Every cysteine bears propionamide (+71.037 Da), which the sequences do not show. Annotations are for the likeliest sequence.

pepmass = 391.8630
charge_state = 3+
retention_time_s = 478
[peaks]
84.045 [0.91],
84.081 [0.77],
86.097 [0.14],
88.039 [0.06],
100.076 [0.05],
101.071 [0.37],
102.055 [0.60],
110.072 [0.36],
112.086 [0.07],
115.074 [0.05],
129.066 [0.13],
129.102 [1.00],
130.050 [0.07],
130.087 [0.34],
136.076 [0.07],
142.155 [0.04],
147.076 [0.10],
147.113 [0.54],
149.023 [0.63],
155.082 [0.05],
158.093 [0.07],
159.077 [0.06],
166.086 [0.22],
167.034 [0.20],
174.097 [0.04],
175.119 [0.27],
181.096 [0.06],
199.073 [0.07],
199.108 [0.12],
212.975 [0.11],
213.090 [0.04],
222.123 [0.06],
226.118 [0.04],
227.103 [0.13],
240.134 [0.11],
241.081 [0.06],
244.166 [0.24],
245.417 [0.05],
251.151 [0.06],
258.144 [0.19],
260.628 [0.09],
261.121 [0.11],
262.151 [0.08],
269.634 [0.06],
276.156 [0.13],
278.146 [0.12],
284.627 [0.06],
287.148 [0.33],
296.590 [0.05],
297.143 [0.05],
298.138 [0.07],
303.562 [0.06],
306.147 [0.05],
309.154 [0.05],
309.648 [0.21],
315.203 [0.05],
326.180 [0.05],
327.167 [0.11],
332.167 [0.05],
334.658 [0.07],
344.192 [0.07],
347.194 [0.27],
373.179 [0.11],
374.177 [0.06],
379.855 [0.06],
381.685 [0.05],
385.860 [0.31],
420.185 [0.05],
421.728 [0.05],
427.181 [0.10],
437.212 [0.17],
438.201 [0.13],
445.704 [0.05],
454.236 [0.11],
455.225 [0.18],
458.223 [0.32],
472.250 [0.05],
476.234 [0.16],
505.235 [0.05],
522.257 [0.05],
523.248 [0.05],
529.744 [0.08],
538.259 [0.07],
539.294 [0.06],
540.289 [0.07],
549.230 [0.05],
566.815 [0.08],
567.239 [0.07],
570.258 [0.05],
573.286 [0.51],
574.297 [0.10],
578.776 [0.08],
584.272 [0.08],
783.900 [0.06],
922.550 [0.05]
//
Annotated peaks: 147.113 -> y1 +K; 276.156 -> y2 +E; 347.194 -> y3 +A; 174.097 -> y3 2+; 476.234 -> y4 +E; 573.286 -> y5 +P; 287.148 -> y5 2+; 344.192 -> b3 +QSK; 472.250 -> b4 +Q; 129.102 -> y1-H2O; 130.087 -> y1-NH3; 258.144 -> y2-H2O; 458.223 -> y4-H2O; 278.146 -> y5-H2O 2+; 199.073 -> b2-NH3; 326.180 -> b3-H2O; 327.167 -> b3-NH3; 454.236 -> b4-H2O; 455.225 -> b4-NH3; 584.272 -> b5-NH3; 505.235 -> b9-H2O 2+; 101.071 -> a1; 385.860 -> p-H2O 3+; 298.138 -> PEA internal; 427.181 -> EPEA internal; 84.045 -> imm E-H2O; 84.081 -> imm K-NH3; 102.055 -> imm E
Leading candidate: QSKQEPEAEK
How sure: 99%
Close rivals: none found
Calculated mass: 1172.5673 Da; Explained intensity: 55%; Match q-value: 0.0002; Precursor neutral mass: 1172.567 Da; Residues whose order the peaks leave open: Q1-K3

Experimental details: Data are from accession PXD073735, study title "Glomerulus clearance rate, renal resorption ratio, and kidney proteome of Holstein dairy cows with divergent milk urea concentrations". Species of origin: Bos taurus. The peptides come from proteins digested with trypsin. Data acquired on Q Exactive HF.